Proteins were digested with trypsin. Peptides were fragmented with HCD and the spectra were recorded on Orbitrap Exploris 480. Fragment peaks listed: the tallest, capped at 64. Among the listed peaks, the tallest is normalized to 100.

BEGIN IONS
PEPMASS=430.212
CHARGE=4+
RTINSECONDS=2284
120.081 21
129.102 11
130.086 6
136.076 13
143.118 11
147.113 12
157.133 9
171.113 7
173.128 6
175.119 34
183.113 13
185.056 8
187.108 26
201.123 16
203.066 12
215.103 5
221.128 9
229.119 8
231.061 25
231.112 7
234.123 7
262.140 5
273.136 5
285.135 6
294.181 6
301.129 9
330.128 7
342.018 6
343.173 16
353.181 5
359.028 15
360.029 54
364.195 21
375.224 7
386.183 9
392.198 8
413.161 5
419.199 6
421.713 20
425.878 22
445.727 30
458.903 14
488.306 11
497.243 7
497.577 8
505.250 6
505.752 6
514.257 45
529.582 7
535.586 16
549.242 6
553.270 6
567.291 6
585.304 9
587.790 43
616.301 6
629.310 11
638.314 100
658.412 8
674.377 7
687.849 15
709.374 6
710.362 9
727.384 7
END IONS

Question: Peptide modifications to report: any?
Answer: No modification to report.

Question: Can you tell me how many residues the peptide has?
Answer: Residues: 14.

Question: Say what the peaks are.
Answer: y10(2+) 638.314 | y8(2+) 514.257 | y9(2+) 587.790 | y1 175.119 | y7(2+) 445.727 | int. DV-CO 187.108 | int. DD 231.061 | y10(3+) 425.878 | y6(2+) 364.195 | F immonium 120.081 | y8(3+) 343.173 | a2 201.123 | y13(3+) 535.586 | y11(2+) 687.849 | y11(3+) 458.903 | Y immonium 136.076 | int. DD-CO 203.066 | y10-H2O(2+) 629.310 | int. TFH 386.183 | y6-NH3 710.362 | int. HY 301.129 | b2 229.119 | y12(3+) iso1 497.577 | y9(3+) 392.198 | y6 727.384 | y12(3+) 497.243 | int. DDV 330.128 | y8-H2O(2+) iso1 505.752 | y8-H2O(2+) 505.250 | y6-H2O 709.374 | int. FH 285.135 | int. TFHY 549.242 | int. PSRPD 553.270 | int. DV 215.103 | int. HY-CO 273.136

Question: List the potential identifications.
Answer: LDDVTFHYPSRPDR (firm)

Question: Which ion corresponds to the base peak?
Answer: m/z 638.314 corresponds to y10(2+), i.e. the last 10 residues (TFHYPSRPDR), charge 2+.

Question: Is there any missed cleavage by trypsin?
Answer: None.

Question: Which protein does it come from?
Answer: Lipid A ABC exporter family, fused ATPase and inner membrane subunits (Pden_2002, A1B3K0), residues 352 to 365.

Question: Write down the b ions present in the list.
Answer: b2.